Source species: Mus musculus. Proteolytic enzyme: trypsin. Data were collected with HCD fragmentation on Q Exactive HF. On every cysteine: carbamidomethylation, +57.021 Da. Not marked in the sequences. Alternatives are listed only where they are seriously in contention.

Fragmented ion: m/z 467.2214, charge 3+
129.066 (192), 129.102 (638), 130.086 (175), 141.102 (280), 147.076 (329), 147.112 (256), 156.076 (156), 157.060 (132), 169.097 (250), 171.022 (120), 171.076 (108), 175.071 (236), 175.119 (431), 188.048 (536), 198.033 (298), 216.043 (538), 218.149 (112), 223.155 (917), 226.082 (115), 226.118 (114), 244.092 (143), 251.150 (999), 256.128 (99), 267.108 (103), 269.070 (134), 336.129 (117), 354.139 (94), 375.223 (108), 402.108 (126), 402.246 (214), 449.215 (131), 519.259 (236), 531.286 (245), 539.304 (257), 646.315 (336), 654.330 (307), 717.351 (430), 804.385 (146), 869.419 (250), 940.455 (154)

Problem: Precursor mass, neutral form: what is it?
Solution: Evaluating 3 × (m/z − 1.00728) gives 1398.642 Da.

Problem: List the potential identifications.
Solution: SSSTPASQN(deam)NLRH (confidence 0.95)

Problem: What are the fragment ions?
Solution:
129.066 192 unassigned
129.102 638 unassigned
130.086 175 unassigned
141.102 280 unassigned
147.076 329 a2
147.112 256 unassigned
156.076 156 y1
157.060 132 b2-H2O
169.097 250 unassigned
171.022 120 unassigned
171.076 108 unassigned
175.071 236 b2
175.119 431 unassigned
188.048 536 unassigned
198.033 298 unassigned
216.043 538 unassigned
218.149 112 unassigned
223.155 917 unassigned
226.082 115 unassigned
226.118 114 unassigned
244.092 143 b3-H2O
251.150 999 unassigned
256.128 99 internal PAS
267.108 103 unassigned
269.070 134 unassigned
336.129 117 unassigned
354.139 94 unassigned
375.223 108 unassigned
402.108 126 unassigned
402.246 214 unassigned
449.215 131 unassigned
519.259 236 y9²⁺
531.286 245 unassigned
539.304 257 y4
646.315 336 unassigned
654.330 307 y5
717.351 430 unassigned
804.385 146 unassigned
869.419 250 y7
940.455 154 y8

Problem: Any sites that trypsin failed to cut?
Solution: Yes; the enzyme missed 1, after R12.